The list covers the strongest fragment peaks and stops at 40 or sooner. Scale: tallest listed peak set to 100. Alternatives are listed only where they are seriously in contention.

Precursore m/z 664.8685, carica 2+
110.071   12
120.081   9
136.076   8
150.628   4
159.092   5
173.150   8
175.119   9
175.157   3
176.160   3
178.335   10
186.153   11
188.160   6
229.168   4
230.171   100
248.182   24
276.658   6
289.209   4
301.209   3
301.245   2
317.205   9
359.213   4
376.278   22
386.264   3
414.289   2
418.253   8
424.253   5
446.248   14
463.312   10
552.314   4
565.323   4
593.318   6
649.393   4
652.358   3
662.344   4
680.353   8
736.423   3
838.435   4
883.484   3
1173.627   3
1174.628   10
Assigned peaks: 120.081 = imm(F); 159.092 = imm(W); 230.171 = cleaved tag; 289.209 = a1; 317.205 = b1; 376.278 = y1; 418.253 = a2; 446.248 = b2; 463.312 = y2; 565.323 = a3; 593.318 = b3; 649.393 = y3; 652.358 = a4; 662.344 = b4-H2O; 680.353 = b4; 736.423 = y4; 883.484 = y5
Ranking:
- [+229.1629]-SEFSWSK[+229.1629], 99%
Mass error: +3.5 ppm | Matched intensity: 59% | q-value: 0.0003 | Order not shown by the fragments: none

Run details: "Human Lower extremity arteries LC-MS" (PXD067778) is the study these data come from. organism=Homo sapiens. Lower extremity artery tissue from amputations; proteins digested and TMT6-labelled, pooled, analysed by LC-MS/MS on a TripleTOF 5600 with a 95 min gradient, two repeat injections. Recorded for this sample: material: lower extremity artery. The digestion used trypsin. The instrument was TripleTOF 5600, and the fragmentation method was HCD.